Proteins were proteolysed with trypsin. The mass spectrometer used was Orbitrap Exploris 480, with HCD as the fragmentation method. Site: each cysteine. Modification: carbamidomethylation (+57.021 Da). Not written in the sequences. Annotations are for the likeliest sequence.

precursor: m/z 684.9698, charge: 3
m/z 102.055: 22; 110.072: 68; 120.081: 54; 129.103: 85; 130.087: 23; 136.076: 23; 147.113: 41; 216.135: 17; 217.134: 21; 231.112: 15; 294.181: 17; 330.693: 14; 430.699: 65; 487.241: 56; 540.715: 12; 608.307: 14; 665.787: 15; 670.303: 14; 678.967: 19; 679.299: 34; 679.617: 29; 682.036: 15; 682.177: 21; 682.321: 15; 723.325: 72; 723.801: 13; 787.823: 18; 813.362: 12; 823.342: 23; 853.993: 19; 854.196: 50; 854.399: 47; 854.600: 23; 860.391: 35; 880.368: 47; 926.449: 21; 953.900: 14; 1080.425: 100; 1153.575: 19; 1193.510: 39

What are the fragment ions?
{"y_1 +K": 147.11, "y_2 +F": 294.18, "y_5 +EAN": 608.31, "y_6 +D": 723.33, "y_7 +H": 860.39, "y_7^2+": 430.70, "y_8^2+ +L": 487.24, "b_9": 1080.43, "b_9^2+": 540.72, "b_10 +L": 1193.51, "b_11^2+ +H": 665.79, "b_13^2+ +DE": 787.82, "b_14^2+ +A": 823.34, "b_15^2+ +N": 880.37, "b_16^2+ +F": 953.90, "y_1-H2O": 129.10, "y_1-NH3": 130.09, "precursor-H2O^3+": 678.97, "precursor-NH3^3+": 679.30, "Imm-E": 102.06, "Imm-H": 110.07, "Imm-F": 120.08, "Imm-Y": 136.08}

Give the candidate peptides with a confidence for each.
TNERDEGYDLHDEANFK
Probability correct: 99%

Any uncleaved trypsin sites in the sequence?
1 skipped, after R4.

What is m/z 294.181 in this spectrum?
What appears at m/z 294.181 is y_2, namely the last 2 residues (FK), charge 1+.

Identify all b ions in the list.
b9, b10, b11, b13, b14, b15 and b16.